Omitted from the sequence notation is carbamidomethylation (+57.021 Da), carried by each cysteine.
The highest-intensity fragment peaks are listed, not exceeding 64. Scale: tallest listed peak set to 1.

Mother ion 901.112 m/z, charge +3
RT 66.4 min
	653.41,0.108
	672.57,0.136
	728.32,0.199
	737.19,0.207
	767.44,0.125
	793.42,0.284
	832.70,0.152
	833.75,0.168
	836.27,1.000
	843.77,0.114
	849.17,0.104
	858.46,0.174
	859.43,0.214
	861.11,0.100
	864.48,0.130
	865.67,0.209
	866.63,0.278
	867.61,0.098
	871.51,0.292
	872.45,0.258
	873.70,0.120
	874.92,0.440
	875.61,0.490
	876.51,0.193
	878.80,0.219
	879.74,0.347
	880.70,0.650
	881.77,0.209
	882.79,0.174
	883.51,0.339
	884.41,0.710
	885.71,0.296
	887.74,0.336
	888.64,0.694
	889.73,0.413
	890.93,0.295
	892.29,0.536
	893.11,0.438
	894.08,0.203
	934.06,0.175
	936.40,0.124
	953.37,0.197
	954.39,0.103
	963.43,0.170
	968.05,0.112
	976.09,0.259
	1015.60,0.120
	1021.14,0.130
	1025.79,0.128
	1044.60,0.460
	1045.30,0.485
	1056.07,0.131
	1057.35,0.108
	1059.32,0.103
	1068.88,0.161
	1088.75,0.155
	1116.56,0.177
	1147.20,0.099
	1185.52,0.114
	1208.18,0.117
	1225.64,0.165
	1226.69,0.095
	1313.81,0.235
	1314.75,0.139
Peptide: (+43.01)-GIIQHAPNLENIELYWNSYNNR (speculative)
Precursor neutral mass: 2700.314 Da
Fragment matches:
mz,ion
874.92,b15(2+)
793.42,y12(2+) or b14(2+)
737.19,b13(2+)
953.37,y7
1116.56,y8 or b10
672.57,b12(2+)
767.44,y6
936.40,y7-17
968.05,b16(2+)
653.41,y5
954.39,y7 iso1

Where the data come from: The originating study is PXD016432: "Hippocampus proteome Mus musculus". The sample is from Mus musculus. Protease: trypsin. Run on Orbitrap Fusion ETD, fragmented with CID. Fragment masses are of low resolution, good to about 0.5 m/z.